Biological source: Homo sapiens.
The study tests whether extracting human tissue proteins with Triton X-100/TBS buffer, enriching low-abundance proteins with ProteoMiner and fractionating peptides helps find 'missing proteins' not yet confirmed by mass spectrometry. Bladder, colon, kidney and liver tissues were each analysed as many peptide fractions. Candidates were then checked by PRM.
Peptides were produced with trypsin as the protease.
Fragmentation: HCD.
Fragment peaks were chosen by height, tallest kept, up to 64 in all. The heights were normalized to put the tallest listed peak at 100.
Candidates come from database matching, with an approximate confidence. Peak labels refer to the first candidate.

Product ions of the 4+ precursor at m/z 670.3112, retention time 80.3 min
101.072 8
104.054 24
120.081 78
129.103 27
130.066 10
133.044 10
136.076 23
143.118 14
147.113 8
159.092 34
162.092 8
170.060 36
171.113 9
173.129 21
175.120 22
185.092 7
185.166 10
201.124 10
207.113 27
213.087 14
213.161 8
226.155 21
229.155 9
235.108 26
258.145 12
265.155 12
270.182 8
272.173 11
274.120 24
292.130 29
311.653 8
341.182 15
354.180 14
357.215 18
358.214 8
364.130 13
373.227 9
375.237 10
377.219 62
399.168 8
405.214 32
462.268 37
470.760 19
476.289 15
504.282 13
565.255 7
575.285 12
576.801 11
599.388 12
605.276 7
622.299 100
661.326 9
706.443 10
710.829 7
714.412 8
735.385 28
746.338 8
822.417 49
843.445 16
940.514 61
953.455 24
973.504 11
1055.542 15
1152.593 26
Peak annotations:
mz,ion
175.120,y1 +R
375.237,y3 +SL
462.268,y4 +S
622.299,y5 +C[Carbamidomethyl]
311.653,y5++
735.385,y6 +I
822.417,y7 +S
953.455,y8 +M
235.108,b2 +FS
575.285,b5 +PKD
358.214,y3-NH3
605.276,y5-NH3
207.113,a2
341.182,int. PKD
101.072,imm(Q)
104.054,imm(M)
120.081,imm(F)
133.044,imm(C(cam))
Best hit: FSPKDPDDDKFFQSAMSIC[Carbamidomethyl]SSLR
Chance of being right: 0.90
Chemical formula: C116H176N30O39S2
Protein: Small ribosomal subunit protein mS39 (PTCD3, Q96EY7)
Residues: 405-427